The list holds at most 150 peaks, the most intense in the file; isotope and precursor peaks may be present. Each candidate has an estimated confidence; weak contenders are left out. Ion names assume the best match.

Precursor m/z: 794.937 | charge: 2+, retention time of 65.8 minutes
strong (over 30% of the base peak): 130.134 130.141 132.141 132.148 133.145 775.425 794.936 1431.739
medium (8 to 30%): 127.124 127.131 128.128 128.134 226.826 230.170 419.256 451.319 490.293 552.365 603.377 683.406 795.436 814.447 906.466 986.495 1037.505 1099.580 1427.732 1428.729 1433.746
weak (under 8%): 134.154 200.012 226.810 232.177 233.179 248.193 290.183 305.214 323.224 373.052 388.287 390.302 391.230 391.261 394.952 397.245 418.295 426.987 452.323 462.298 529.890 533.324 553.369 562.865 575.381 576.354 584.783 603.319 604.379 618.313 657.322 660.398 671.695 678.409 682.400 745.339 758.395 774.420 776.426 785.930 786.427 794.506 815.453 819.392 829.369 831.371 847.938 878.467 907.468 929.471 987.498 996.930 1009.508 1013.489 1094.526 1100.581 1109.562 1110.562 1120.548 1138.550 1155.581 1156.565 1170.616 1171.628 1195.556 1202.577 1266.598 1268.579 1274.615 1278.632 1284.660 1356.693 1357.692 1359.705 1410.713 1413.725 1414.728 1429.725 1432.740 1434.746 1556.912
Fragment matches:
m/z 127.124: tag reporter
m/z 127.131: tag reporter
m/z 128.128: tag reporter
m/z 128.134: tag reporter
m/z 130.134: tag reporter
m/z 130.141: tag reporter
m/z 132.141: tag reporter
m/z 132.148: tag reporter
m/z 133.145: tag reporter
m/z 134.154: tag reporter
m/z 305.214: whole tag
m/z 391.261: a_1
m/z 419.256: b_1
m/z 451.319: y_1
m/z 452.323: y_1 M+1
m/z 462.298: a_2
m/z 490.293: b_2
m/z 552.365: y_2
m/z 553.369: y_2 M+1
m/z 575.381: a_3
m/z 603.377: b_3
m/z 604.379: b_3 M+1
m/z 660.398: b_4
m/z 683.406: y_3
m/z 758.395: b_5-17
m/z 775.425: b_5
m/z 776.426: b_5 M+1
m/z 785.930: parent-18^2
m/z 786.427: parent-18^2 M+1
m/z 794.936: parent^2
m/z 795.436: parent^2 M+1
m/z 814.447: y_4
m/z 815.453: y_4 M+1
m/z 878.467: a_6
m/z 906.466: b_6
m/z 907.468: b_6 M+1
m/z 929.471: y_5
m/z 986.495: y_6
m/z 987.498: y_6 M+1
m/z 1009.508: a_7
m/z 1037.505: b_7
m/z 1099.580: y_7
m/z 1100.581: y_7 M+1
m/z 1110.562: a_8
m/z 1120.548: b_8-18
m/z 1138.550: b_8
m/z 1170.616: y_8
m/z 1171.628: y_8 M+1
Likeliest peptide: [+304.2071]-NALGDMMTK[+304.2071], probability 0.99
Modified residues: a TMTpro tag on the N-terminus and a TMTpro tag on K9
Calculated monoisotopic mass: 1587.8610 Da
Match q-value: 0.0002
Protein: Glycerol-3-phosphate transporter (glpT, Q6ML66)
Species: Bdellovibrio bacteriovorus

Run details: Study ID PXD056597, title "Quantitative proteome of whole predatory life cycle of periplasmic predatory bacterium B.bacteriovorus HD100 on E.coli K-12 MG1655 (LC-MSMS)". Sample origin: Bdellovibrio bacteriovorus HD100. Experimental condition: strain: HD100 and K-12 MG1655; material: cell pellet; genotype: wild type; medium: Ca/HEPES buffer. Cleavage enzyme: trypsin. Instrument | Orbitrap Fusion Lumos.